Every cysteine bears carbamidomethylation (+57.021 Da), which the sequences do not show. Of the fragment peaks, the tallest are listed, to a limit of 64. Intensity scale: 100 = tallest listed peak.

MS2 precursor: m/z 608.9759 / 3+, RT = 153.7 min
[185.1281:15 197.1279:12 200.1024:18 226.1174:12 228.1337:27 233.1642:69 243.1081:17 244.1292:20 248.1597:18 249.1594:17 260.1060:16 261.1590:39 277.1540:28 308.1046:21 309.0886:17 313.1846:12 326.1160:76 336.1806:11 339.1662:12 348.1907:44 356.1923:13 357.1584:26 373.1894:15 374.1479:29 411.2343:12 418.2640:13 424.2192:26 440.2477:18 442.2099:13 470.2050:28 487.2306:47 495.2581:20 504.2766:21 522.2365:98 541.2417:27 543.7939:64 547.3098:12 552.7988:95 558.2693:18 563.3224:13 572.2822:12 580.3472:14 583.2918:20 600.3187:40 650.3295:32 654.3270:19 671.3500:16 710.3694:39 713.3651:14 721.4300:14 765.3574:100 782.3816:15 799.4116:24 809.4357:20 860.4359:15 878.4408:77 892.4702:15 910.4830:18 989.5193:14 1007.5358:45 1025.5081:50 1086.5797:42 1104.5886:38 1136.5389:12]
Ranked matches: {"INAGMLAQFIDKPVCF with an M+1 precursor": "good"}
Matched intensity: 49%
Source protein: Replication protein A 14 kDa subunit (RPA3, P35244)
Taxon: Homo sapiens
Residues the ladder does not order: I1-N2, A3-G4, P13-V14, C15-F16
Peak annotations:
- 228.1337: b2
- 243.1081: internal NAG
- 260.1060: internal AGM
- 308.1046: y2-H2O
- 313.1846: internal LAQ
- 326.1160: y2
- 339.1662: b4-NH3
- 356.1923: b4
- 357.1584: internal PVC
- 373.1894: internal AGML
- 374.1479: internal NAGM
- 440.2477: internal DKPV
- 470.2050: b5-NH3
- 487.2306: b5
- 504.2766: internal FIDK
- 522.2365: y4
- 583.2918: b6-NH3
- 600.3187: b6
- 650.3295: y5
- 654.3270: b7-NH3
- 671.3500: b7
- 765.3574: y6
- 782.3816: b8-NH3
- 799.4116: b8
- 860.4359: y7-H2O
- 878.4408: y7
- 1025.5081: y8
- 1136.5389: y9-NH3

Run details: The analysed material came from Homo sapiens. The sample: run type: fraction series; material: cell lysate tryptic digest; method: 2D SCX-RP UHPLC-MS/MS, long gradients; fraction: SCX 50 mM salt step. The method of fragmentation was HCD.